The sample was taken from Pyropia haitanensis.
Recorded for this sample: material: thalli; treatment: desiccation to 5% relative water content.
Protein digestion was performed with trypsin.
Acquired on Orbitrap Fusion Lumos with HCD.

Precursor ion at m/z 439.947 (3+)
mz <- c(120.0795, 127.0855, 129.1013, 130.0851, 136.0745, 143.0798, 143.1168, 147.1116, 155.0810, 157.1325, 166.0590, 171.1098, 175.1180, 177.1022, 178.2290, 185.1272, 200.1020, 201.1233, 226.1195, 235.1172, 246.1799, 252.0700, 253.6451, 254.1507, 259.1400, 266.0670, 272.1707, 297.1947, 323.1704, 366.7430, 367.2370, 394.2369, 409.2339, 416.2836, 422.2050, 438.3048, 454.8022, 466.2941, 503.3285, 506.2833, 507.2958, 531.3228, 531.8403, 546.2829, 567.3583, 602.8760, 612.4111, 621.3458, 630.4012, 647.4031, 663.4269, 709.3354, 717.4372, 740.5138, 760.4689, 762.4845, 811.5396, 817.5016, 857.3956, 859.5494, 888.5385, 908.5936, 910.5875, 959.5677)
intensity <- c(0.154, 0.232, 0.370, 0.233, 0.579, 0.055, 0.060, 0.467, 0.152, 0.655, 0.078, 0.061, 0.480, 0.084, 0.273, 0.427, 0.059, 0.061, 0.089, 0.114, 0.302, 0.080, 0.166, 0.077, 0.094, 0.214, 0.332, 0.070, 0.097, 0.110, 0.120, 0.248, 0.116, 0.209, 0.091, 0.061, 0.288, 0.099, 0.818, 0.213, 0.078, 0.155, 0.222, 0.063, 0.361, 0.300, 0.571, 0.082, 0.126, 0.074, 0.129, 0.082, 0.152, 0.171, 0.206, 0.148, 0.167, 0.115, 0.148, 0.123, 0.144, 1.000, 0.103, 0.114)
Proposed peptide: LAAGPPAKPVGLVK (confidence 0.99)
Formula: C62H108N16O15 | Theoretical neutral mass: 1316.8180 Da | Explained intensity: 57% | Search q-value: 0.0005
Peak identities: internal GP-CO 127.09, y1-H2O 129.10, y1-NH3 130.09, y1 147.11, internal GP 155.08, a2 157.13, b2 185.13, internal AAG 200.10, internal AGP 226.12, y2 246.18, internal PVG 254.15, internal PAK 297.19, internal AGPP 323.17, internal PVGL 367.24, y4 416.28, y9 2+ 454.80, y10 2+ 503.33, b6 507.30, y11 2+ 531.84, y12 2+ 567.36, y13 2+ 602.88, y6 612.41, y7 740.51, y8 811.54, y9 908.59, b11 959.57